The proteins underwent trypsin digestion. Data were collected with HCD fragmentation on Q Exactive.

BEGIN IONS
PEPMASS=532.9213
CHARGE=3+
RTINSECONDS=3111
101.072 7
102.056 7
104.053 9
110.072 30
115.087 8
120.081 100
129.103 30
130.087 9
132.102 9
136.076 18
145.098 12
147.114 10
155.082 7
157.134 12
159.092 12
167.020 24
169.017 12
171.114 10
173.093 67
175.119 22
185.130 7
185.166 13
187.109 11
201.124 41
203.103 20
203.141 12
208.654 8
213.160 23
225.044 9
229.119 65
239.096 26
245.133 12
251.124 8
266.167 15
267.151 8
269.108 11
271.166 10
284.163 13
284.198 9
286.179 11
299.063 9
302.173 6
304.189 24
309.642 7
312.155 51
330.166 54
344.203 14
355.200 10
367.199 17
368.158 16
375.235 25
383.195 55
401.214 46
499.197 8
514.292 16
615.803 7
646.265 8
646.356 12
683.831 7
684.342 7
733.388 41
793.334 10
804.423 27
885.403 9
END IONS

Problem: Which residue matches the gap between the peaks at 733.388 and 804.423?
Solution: The residue mass of alanine (A) is 71.037, which matches the gap of 71.035.

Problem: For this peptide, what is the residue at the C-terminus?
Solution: Lysine, written K.

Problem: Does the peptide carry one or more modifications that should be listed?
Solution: No modifications to list.

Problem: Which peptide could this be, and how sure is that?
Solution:
1. TEHMFFASDDRIK - very strong

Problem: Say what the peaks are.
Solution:
- 102.056: imm E
- 104.053: imm M
- 110.072: imm H
- 120.081: imm F
- 129.103: y(1)-H2O
- 130.087: y(1)-NH3
- 147.114: y(1)
- 203.103: a(2)
- 208.654: y(3)^2
- 266.167: y(4)^2
- 367.199: y(6)^2
- 368.158: b(3)
- 499.197: b(4)
- 514.292: y(4)-NH3
- 646.265: b(5)
- 646.356: y(5)
- 683.831: y(11)^2
- 733.388: y(6)
- 793.334: b(6)
- 804.423: y(7)

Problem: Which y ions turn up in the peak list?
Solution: y1, y3, y4, y5, y6, y7 and y11.

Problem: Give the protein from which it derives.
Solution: pyruvate, phosphate dikinase (AXG93_4273s1040, A0A176VEY9), residues 778 to 790 (shared; other genes: 1).

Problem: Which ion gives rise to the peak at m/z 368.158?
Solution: The ion at m/z 368.158 is b(3), corresponding to the first 3 residues (TEH), charge 1+.